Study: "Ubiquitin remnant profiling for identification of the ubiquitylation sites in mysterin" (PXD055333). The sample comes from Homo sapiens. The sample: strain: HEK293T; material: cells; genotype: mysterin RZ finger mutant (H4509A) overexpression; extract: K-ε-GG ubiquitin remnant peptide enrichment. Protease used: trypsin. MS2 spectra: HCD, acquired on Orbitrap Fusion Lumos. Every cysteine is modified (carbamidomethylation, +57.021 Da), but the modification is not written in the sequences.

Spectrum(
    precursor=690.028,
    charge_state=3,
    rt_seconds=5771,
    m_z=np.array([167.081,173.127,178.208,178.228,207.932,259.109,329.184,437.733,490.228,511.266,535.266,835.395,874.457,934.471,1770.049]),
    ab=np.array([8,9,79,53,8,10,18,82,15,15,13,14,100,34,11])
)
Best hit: VPQFSFLDIFPK(gg)VTCR
Match confidence: fairly high, 90%
Modified residues: a diglycine remnant of ubiquitin on K12
Molecular formula: C96H146N24O25S
Matched intensity: 52%
Backbone bonds with an ion: 4 of 15
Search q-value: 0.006
Protein: E3 ubiquitin-protein ligase RNF213 (RNF213, Q63HN8)
Organism: Homo sapiens
Neutral mass: 2067.062 Da
Fragment matches:
* 437.733 = y6 2+
* 511.266 = y7 2+
* 535.266 = y4
* 874.457 = y6
* 934.471 = b8